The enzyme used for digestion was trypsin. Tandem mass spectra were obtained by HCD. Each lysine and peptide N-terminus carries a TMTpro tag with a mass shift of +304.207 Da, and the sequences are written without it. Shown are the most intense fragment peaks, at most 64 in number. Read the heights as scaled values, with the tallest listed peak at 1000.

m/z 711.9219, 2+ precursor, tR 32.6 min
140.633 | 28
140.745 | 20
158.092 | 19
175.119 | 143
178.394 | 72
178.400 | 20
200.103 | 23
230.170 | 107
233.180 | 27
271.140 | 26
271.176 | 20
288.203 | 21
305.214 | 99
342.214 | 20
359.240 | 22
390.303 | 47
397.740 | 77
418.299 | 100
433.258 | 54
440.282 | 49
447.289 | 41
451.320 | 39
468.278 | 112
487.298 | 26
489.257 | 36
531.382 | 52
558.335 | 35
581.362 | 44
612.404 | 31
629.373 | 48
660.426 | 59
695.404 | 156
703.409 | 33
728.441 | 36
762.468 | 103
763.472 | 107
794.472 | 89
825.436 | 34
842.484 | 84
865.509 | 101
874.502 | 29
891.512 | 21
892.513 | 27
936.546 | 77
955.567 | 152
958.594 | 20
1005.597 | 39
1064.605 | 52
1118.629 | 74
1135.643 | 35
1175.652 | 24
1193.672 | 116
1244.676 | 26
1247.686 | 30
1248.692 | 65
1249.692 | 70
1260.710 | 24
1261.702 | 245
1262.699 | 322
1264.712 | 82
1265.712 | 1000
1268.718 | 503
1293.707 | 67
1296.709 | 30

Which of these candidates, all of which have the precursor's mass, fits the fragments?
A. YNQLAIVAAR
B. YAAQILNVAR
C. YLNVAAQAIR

Best fit: C

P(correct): 0.99
Interpreted peaks: 158.092 [y1-NH3] | 175.119 [y1] | 271.140 [internal AAQ] | 271.176 [y2-NH3] | 288.203 [y2] | 305.214 [intact tag] | 342.214 [y3-NH3] | 359.240 [y3] | 440.282 [a1] | 468.278 [b1] | 487.298 [y4] | 558.335 [y5] | 581.362 [b2] | 629.373 [y6] | 695.404 [b3] | 703.409 [parent-NH3++] | 728.441 [y7] | 794.472 [b4] | 842.484 [y8] | 865.509 [b5] | 936.546 [b6] | 955.567 [y9] | 1064.605 [b7] | 1135.643 [b8]